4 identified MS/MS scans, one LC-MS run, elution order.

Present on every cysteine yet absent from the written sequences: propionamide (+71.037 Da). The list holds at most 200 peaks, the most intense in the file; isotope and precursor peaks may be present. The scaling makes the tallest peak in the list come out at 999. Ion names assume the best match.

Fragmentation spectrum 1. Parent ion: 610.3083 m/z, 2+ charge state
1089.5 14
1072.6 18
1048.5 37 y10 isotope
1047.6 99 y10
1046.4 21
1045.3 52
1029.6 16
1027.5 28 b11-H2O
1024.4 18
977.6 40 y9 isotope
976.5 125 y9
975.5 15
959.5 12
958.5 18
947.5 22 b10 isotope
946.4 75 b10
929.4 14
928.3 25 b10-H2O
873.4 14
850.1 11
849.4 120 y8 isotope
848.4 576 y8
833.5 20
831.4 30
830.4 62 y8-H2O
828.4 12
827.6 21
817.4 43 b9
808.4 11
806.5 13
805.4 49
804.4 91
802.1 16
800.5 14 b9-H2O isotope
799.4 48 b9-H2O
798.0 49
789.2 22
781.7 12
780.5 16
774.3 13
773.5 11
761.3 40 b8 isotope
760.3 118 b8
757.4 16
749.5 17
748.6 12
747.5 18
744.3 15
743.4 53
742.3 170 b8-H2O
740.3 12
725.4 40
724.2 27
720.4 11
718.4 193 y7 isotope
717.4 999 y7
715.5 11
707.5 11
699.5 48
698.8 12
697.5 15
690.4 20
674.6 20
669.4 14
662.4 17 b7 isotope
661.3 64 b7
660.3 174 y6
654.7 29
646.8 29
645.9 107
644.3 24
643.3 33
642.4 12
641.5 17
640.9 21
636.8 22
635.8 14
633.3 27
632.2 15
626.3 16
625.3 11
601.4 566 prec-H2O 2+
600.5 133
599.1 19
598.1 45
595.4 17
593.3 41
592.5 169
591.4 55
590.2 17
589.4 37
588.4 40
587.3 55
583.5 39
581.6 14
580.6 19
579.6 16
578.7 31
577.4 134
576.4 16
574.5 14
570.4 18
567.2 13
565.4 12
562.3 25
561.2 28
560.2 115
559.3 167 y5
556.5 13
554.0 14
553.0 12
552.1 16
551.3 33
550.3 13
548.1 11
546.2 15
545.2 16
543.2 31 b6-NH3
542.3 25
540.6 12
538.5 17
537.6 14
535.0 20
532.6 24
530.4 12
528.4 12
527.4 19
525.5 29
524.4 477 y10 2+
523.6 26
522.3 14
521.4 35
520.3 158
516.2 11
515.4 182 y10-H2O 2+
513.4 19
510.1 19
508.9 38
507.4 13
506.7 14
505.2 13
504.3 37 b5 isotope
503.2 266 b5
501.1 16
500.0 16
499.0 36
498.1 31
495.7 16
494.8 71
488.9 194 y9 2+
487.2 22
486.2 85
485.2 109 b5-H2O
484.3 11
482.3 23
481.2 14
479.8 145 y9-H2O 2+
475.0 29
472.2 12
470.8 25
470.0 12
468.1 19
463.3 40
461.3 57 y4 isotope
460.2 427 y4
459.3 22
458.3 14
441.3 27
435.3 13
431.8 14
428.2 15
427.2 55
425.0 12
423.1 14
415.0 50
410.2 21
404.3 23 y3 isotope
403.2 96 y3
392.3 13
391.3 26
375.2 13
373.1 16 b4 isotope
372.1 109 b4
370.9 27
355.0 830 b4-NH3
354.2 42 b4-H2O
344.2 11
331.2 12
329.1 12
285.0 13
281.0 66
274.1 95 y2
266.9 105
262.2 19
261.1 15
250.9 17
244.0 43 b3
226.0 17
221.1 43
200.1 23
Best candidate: TAAQMGTVGEVR
Confidence: very strong, 99%

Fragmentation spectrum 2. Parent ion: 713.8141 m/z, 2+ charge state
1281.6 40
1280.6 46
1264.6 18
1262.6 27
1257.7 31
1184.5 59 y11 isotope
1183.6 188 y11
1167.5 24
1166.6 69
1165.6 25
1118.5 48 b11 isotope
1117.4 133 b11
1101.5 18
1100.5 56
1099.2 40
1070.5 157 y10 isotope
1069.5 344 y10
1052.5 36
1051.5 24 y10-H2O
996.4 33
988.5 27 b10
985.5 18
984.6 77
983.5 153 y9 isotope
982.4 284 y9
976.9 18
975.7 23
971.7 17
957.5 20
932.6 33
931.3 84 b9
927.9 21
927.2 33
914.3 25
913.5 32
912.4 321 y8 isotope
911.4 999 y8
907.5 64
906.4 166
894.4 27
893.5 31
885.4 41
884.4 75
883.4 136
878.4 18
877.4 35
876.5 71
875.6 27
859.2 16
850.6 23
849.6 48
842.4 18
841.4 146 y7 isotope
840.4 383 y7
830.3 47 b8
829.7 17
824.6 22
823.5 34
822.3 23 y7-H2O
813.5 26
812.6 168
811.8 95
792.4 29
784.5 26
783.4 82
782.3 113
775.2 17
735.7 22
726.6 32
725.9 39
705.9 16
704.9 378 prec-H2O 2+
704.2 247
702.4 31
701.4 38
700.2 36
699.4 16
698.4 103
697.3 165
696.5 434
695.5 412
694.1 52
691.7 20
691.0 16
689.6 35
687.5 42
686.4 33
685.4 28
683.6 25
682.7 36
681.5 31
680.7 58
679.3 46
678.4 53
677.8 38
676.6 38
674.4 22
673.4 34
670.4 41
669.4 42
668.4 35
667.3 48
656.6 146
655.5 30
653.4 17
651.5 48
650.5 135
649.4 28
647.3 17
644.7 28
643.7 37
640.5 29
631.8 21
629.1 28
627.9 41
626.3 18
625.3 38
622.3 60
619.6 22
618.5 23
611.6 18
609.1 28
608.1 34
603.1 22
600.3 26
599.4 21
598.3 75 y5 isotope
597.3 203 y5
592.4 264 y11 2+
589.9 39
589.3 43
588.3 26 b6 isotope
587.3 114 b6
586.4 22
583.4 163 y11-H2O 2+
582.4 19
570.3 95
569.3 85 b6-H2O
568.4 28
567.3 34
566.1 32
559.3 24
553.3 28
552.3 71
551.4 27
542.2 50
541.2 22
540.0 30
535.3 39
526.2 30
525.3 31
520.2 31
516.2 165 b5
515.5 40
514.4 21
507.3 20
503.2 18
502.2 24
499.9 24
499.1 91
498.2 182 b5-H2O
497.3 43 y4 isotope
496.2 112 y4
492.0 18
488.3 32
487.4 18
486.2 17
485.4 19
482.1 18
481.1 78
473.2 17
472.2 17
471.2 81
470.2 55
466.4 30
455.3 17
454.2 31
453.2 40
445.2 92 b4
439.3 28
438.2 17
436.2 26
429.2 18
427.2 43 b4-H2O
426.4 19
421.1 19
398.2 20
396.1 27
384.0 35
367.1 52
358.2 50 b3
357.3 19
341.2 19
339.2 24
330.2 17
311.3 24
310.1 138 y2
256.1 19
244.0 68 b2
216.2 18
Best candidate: GWNSAAQDTGEYK
Confidence: very strong, 99%

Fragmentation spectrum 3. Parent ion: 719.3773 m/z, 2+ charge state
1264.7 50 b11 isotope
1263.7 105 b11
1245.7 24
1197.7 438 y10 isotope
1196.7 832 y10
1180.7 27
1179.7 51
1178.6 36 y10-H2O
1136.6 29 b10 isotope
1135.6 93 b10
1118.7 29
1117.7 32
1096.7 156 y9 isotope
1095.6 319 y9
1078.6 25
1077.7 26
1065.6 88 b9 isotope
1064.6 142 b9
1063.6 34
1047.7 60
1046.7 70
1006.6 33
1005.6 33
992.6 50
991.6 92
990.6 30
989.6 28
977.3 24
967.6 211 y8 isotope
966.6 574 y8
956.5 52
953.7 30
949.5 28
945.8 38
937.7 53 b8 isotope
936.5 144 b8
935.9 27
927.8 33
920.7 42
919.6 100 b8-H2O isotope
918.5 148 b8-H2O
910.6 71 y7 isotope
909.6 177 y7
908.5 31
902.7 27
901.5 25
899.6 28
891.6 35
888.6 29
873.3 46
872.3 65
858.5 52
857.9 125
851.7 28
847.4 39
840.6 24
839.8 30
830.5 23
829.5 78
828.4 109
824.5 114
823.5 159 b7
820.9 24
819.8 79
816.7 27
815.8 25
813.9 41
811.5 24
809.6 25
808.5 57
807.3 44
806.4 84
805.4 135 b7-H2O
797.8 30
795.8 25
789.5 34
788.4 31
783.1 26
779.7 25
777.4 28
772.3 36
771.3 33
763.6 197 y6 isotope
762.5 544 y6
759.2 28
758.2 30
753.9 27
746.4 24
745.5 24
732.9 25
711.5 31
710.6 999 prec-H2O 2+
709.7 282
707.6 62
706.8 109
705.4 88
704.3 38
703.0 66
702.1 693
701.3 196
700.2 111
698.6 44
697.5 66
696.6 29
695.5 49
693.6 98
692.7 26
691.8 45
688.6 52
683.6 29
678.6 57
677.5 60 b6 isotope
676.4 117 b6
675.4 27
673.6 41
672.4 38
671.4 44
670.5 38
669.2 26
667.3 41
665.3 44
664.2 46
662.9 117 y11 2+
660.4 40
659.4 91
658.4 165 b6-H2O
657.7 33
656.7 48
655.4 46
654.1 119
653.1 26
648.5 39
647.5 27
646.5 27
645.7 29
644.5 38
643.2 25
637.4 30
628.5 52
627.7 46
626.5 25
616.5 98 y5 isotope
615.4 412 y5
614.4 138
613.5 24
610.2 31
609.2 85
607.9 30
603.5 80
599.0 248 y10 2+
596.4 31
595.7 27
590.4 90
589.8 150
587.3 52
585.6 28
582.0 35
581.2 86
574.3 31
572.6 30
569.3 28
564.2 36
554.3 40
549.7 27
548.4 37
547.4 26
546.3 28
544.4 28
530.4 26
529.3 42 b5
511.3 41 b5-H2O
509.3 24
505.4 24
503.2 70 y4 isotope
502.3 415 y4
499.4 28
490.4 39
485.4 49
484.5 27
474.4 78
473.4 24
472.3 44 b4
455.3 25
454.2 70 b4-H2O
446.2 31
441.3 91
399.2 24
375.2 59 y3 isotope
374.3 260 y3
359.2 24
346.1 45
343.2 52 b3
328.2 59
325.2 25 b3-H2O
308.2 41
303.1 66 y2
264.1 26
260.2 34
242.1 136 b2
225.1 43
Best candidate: LQTEGFFLQAQR
Confidence: very strong, 99%

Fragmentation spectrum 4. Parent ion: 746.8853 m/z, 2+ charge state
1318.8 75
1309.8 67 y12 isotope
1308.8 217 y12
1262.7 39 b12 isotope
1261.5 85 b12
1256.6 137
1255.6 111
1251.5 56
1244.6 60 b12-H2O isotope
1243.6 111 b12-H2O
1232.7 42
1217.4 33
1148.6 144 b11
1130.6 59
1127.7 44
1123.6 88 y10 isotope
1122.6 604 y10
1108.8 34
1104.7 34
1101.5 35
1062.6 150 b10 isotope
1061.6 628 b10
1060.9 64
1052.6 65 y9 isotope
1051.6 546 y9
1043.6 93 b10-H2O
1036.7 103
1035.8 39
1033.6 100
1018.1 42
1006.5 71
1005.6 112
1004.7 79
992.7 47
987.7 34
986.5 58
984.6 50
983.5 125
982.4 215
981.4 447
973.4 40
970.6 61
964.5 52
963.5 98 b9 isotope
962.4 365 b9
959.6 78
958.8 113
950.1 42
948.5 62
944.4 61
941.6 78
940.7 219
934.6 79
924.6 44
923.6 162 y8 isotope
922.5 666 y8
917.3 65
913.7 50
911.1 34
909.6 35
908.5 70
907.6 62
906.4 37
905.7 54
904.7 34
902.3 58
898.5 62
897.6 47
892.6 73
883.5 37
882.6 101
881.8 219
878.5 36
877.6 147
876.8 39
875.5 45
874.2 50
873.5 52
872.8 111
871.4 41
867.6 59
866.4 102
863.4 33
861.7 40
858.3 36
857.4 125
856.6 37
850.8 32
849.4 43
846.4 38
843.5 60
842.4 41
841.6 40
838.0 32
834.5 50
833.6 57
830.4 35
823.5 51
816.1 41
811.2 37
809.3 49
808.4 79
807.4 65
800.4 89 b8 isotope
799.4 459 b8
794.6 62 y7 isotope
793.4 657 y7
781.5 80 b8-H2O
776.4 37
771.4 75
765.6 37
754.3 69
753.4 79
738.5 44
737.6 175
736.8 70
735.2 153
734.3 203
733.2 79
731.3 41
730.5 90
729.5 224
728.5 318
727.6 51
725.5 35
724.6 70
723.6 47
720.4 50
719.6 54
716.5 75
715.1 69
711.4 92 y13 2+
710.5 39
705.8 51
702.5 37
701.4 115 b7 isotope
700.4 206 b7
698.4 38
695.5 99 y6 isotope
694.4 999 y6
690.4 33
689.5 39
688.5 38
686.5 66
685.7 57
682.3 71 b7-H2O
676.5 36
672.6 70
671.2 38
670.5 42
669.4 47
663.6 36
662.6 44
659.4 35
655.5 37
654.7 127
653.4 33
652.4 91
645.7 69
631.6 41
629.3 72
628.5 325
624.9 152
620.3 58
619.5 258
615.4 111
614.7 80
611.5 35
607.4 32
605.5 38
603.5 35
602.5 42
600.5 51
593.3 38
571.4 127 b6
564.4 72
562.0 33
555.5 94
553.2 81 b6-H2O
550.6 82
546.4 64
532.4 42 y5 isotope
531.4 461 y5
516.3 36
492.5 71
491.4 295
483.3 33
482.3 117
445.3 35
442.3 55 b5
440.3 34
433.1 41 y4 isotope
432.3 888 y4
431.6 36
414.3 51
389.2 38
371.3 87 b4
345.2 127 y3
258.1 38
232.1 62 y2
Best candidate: ALGEAEEVYVSLGR
Confidence: very strong, 99%

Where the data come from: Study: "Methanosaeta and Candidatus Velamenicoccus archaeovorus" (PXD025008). Differential ultracentrifugation (10 000 S and 100 S), protein extraction, SDS-PAGE with 10 slices per lane, in-gel trypsin digestion, C18 ZipTip cleanup, Easy-nLC II nano-HPLC with LTQ Orbitrap Velos MS/MS. The sample: run type: fraction series; organism: Methanosaeta and Candidatus Velamenicoccus archaeovorus (enrichment culture); material: cells; medium: methanogenic medium with limonene as carbon source; extract: 10 000 S pellet (10kS cells); fraction: gel slice 04. The protein sample was treated with trypsin for digestion. Data were collected with CID fragmentation on LTQ Orbitrap Velos. Expect fragment mass errors of up to 0.5 m/z.